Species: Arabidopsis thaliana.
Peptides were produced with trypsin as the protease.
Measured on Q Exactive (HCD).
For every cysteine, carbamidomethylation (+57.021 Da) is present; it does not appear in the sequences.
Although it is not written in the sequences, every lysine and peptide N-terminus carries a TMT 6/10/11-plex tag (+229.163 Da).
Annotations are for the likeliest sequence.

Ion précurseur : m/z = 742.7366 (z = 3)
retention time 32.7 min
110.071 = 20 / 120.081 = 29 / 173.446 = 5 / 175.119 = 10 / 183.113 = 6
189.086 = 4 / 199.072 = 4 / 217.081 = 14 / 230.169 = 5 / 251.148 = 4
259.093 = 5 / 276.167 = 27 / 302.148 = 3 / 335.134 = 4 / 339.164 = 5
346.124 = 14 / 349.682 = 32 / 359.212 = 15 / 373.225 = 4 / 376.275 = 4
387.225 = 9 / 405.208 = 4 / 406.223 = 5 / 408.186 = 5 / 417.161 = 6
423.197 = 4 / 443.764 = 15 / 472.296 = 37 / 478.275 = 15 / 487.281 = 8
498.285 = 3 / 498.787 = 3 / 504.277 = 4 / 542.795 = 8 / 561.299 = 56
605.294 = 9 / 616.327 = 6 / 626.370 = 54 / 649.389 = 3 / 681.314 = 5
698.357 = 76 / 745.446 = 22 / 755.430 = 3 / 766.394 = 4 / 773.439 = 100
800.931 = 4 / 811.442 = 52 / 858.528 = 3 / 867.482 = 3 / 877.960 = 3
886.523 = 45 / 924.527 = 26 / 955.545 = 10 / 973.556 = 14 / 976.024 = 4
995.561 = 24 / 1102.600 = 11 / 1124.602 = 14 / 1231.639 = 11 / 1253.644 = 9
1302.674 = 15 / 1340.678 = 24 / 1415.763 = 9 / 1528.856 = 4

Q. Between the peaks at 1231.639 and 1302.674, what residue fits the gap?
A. A gap of 71.035 fits alanine (A), residue mass 71.037.

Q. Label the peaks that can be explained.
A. 175.119 (y1+ +R) | 276.167 (y2+ +T) | 405.208 (y3+ +E) | 504.277 (y4+ +V) | 561.299 (y5+ +G) | 698.357 (y6+ +H) | 349.682 (y6++) | 811.442 (y7+ +L) | 406.223 (y7++) | 924.527 (y8+ +L) | 995.561 (y9+ +A) | 498.285 (y9++) | 1124.602 (y10+ +E) | 1253.644 (y11+ +E) | 1340.678 (y12+ +S) | 877.960 (y16++) | 359.212 (b1+ +E) | 472.296 (b2+ +L) | 626.370 (b4+ +PG) | 773.439 (b5+ +F) | 886.523 (b6+ +I) | 973.556 (b7+ +S) | 1102.600 (b8+ +E) | 1231.639 (b9+ +E) | 1302.674 (b10+ +A) | 1415.763 (b11+ +L) | 1528.856 (b12+ +L) | 976.024 (b16++) | 755.430 (b5-H2O+) | 955.545 (b7-H2O+) | 745.446 (a5+) | 858.528 (a6+) | 189.086 (int(SE-CO)) | 199.072 (int(SE-H2O)) | 217.081 (int(SE)) | 251.148 (int(LH)) | 259.093 (int(EE)) | 302.148 (int(PGF)) | 346.124 (int(SEE)) | 417.161 (int(SEEA)) | 423.197 (int(HGVE)) | 110.071 (imm(H)) | 120.081 (imm(F)) | 230.169 (whole tag) | 498.787 (y9++ isotope)

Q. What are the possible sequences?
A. ELPGFISEEALLHGVETR [0.99]

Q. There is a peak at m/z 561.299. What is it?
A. That's y5+ at m/z 561.299, in other words the last 5 residues (GVETR), charge 1+.

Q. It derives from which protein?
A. (thale cress) hypothetical protein (AT9943_LOCUS17149, A0A7G2F241), residues 931 to 948; it is shared, with other genes numbering 9.

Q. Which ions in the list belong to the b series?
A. b1, b2, b4, b5, b6, b7, b8, b9, b10, b11, b12 and b16.